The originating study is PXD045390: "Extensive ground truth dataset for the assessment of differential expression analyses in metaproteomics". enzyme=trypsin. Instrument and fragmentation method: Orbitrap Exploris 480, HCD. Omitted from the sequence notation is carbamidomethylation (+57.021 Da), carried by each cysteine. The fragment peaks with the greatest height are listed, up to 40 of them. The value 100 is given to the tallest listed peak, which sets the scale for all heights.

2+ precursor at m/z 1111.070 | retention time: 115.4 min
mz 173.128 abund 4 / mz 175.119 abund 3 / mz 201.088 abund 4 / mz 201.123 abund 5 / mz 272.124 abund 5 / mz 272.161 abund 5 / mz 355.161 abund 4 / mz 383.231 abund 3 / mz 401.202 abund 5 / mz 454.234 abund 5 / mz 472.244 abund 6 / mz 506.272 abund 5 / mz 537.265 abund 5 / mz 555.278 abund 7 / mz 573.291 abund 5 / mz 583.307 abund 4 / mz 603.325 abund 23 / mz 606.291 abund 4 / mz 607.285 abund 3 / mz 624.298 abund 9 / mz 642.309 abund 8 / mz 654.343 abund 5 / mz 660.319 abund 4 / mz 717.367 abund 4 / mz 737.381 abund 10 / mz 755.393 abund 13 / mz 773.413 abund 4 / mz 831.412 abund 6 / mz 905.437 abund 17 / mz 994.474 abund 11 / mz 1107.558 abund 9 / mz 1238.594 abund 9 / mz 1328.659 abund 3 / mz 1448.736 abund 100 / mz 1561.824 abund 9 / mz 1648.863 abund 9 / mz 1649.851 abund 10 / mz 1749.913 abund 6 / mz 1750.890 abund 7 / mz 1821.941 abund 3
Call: TVAEATSLPIMLYNNPPAYR [confident]
PTMs: none
Molecular formula: C100H157N25O30S
Theoretical neutral mass: 2220.1249 Da
Bond coverage: 15 of 19
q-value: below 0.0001
Observed mass: 2220.125 Da
Explained peaks: 1448.736 [y12]; 603.325 [y5]; 755.393 [b8-H2O]; 994.474 [y8]; 1238.594 [y10]; 1648.863 [y14]; 1561.824 [y13]; 1107.558 [y9]; 642.309 [b7-H2O]; 555.278 [b6-H2O]; 472.244 [b5]; 831.412 [y7]; 1749.913 [y15]; 201.123 [b2]; 401.202 [b4]; 506.272 [y4]; 573.291 [b6]; 454.234 [b5-H2O]; 272.124 [int. AEA]; 272.161 [b3]; 173.128 [a2]; 773.413 [b8]; 717.367 [y6]; 201.088 [int. AE]; 660.319 [b7]; 175.119 [y1]